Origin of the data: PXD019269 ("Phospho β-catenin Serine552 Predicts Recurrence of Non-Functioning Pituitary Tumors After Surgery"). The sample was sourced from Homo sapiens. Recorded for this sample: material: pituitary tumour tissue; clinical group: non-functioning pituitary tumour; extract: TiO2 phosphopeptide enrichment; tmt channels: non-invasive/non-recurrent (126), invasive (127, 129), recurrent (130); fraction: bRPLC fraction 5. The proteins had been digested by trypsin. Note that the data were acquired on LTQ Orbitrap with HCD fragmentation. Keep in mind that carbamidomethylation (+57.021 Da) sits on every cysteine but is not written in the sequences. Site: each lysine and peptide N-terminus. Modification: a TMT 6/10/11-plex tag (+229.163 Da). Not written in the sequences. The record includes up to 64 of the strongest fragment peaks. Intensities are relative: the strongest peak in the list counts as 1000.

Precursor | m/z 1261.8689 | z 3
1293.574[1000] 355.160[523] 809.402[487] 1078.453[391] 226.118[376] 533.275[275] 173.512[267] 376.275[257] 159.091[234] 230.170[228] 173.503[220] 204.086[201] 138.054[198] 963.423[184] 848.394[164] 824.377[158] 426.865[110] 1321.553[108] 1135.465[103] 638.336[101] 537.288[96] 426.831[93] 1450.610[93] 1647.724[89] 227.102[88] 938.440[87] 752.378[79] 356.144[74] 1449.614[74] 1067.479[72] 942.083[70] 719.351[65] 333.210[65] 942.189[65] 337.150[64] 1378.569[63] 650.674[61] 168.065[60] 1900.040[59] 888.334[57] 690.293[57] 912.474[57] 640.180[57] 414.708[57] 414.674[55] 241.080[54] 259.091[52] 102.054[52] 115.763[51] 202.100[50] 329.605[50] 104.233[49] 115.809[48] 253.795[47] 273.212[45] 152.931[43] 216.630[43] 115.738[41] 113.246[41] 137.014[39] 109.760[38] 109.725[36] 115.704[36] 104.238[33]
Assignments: {"y1": 376.275, "y4": 752.378, "y5": 809.402, "y6": 938.440, "y7": 1067.479, "y9": 1293.574, "y12": 1647.724, "y12++": 824.377, "b3": 533.275, "b4": 719.351, "b5": 848.394, "b6": 963.423, "b7": 1078.453, "b8": 1135.465, "b9": 1321.553, "b10": 1378.569, "b11": 1449.614, "int. PQ": 226.118, "int. EP": 227.102, "int. EE-H2O": 241.080, "int. EE": 259.091, "int. EPQ-H2O": 337.150, "int. EPQ": 355.160, "int. EPE": 356.144, "imm. E": 102.054, "imm. W": 159.091, "cleaved tag": 230.170, "b11 isotope": 1450.610}
Sequence: STDWEDDGWGAWEENEPQEPEEEGN(deam)TCK
How sure: 35%
Precursor neutral mass: 3782.585 Da